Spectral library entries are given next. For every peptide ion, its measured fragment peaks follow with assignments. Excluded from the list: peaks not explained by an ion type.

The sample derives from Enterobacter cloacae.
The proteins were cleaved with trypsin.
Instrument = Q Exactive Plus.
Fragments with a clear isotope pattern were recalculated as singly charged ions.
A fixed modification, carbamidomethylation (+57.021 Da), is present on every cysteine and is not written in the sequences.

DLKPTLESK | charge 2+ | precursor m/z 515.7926
74.061;35[imm(T)] 84.045;44[imm(E-H2O)] 84.082;197[imm(K-NH3)] 86.097;165[imm(L/I)]
88.040;34[a1] 129.103;999[y1-H2O] 130.087;48[y1-NH3] 147.113;102[y1]
201.124;172[a2] 234.146;129[y2] 441.236;71[int. PTLE] 476.277;43[y4]
656.360;44[y6-H2O] 674.374;668[y6] 802.468;205[y7]
Probability: 99%

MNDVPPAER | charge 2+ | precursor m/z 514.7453
72.082;41[imm(V)] 104.054;260[imm(M)] 169.097;14[int. PA] 175.119;96[y1]
229.065;35[b2-NH3] 230.078;53[int. ND] 246.091;97[b2] 329.146;32[int. NDV]
344.091;48[b3-NH3] 361.118;402[b3] 472.253;87[y4] 551.297;21[y5-H2O]
552.280;42[y5-NH3] 569.306;999[y5] 668.374;135[y6] 783.401;143[y7]
897.443;60[y8]
Probability: 99%

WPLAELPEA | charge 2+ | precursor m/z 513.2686
84.045;46[imm(E-H2O)] 86.097;999[imm(L/I)] 90.056;429[y1] 102.056;47[imm(E)]
159.092;130[imm(W)] 183.150;56[int. PL-CO] 199.108;178[int. PE-CO] 201.088;116[y2-H2O]
211.145;72[int. PL] 227.103;506[int. PE] 243.134;52[int. EL] 282.182;117[int. PLA]
284.141;54[b2] 298.141;129[y3-H2O] 314.172;74[int. LAE] 316.152;382[y3]
397.225;65[b3] 411.225;281[y4-H2O] 524.310;246[int. PLAEL] 569.308;61[a5]
597.305;254[b5] 682.394;320[a6] 710.390;674[b6] 936.495;45[b8]
Probability: 99%

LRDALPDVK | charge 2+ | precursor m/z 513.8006
72.082;319[imm(V)] 84.082;205[imm(K-NH3)] 86.097;400[imm(L/I)] 129.103;349[y1-H2O]
130.087;195[y1-NH3] 147.113;391[y1] 213.087;69[int. PD] 228.171;42[y2-H2O]
246.182;401[y2] 253.167;34[b2-NH3] 458.260;46[y4] 541.347;34[a5]
569.343;176[b5] 757.412;34[y7] 781.422;999[b7] 880.489;64[b8]
Probability: 99%

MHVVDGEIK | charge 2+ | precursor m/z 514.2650
72.082;264[imm(V)] 84.081;207[imm(K-NH3)] 86.097;536[imm(L/I)] 104.053;700[imm(M)]
110.072;288[imm(H)] 129.103;334[y1-H2O] 130.087;172[y1-NH3] 147.113;314[y1]
237.135;123[int. HV] 241.113;158[a2] 260.197;335[y2] 269.107;999[b2]
368.176;306[b3] 446.262;209[y4] 544.264;138[y5-NH3] 561.287;115[y5]
660.358;370[y6] 759.429;684[y7] 768.332;136[b7] 896.486;464[y8]
Probability: 99%